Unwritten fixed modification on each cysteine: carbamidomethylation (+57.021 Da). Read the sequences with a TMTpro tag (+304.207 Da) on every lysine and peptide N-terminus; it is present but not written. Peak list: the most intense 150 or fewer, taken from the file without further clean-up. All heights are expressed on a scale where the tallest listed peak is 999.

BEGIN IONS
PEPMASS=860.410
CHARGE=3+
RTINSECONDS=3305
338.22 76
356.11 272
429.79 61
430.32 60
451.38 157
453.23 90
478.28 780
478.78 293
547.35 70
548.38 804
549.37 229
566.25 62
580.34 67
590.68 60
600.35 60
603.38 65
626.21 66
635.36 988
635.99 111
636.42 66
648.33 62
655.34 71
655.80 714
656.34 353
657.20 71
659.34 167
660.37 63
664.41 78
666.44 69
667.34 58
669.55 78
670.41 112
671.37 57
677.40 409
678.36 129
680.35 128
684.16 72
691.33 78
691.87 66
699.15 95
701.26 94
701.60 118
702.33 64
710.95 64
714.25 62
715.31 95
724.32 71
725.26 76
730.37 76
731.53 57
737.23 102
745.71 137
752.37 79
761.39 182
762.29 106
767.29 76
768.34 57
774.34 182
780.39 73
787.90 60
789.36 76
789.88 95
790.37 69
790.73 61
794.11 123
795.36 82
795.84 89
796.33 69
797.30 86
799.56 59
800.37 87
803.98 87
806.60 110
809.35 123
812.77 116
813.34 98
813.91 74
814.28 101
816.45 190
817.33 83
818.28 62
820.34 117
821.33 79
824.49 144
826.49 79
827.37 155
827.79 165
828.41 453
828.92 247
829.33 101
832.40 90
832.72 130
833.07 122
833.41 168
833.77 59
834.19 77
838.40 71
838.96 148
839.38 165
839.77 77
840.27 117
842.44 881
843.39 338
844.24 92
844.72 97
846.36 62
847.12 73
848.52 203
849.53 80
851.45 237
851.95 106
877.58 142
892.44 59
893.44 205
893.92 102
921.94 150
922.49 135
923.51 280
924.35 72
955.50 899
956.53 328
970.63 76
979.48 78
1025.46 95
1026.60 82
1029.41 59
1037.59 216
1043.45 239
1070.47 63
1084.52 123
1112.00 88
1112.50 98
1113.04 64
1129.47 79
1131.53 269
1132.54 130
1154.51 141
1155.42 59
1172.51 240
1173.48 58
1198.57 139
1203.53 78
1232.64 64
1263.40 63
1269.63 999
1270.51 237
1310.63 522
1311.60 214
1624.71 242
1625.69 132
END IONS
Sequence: SCGAGSVM[Oxidation]QAPEEPPPDQVFR (near certain, 99%)
PTMs: oxidation on M8 | Elemental formula: C103[13C]7H172N28[15N]2O37S2 | Backbone bonds with an ion: 13 of 20 | Protein match: Interferon regulatory factor 8 (IRF8, Q02556) | Position in protein: 384-404 | Taxon: Homo sapiens | Measured neutral mass: 2578.208 Da
What each peak is:
y4	549.37
y5	664.41
y6	761.39
y7²⁺	429.79
y8	955.50
y8²⁺	478.28
y9	1084.52
y11	1310.63
y11²⁺	655.80
y12²⁺	691.33
y14²⁺	828.92
y16²⁺	921.94
b4	680.35
b6	824.49
b7	923.51
b8	1070.47
b9	1198.57
b10	1269.63
b10²⁺	635.36
b13	1624.71
b13²⁺	813.34
b13-H2O²⁺	803.98
y6 M+1	762.29
b7 M+1	924.35
y8 M+1	956.53
b10 M+1	1270.51
y11 M+1	1311.60
b13 M+1	1625.69

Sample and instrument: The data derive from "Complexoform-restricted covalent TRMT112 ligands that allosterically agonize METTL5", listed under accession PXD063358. The sample was sourced from Homo sapiens. Sample details: strain: Ramos; material: cells; extract: streptavidin enrichment of probe-labelled proteins (protein-directed ABPP); method: TMT multiplex, MS3, Orbitrap; multiplexed conditions: DMSO or competitors FWG-1A, FWG-1B, FWG-2A, FWG-2B (50 µM, 3 h) followed by alkyne probes FWG-3A, FWG-3B, FWG-4A, FWG-4B (10 µM, 1 h); fraction: 05. Protease used: trypsin. Fragmentation was carried out by CID. Fragment m/z values are accurate only to about 0.5.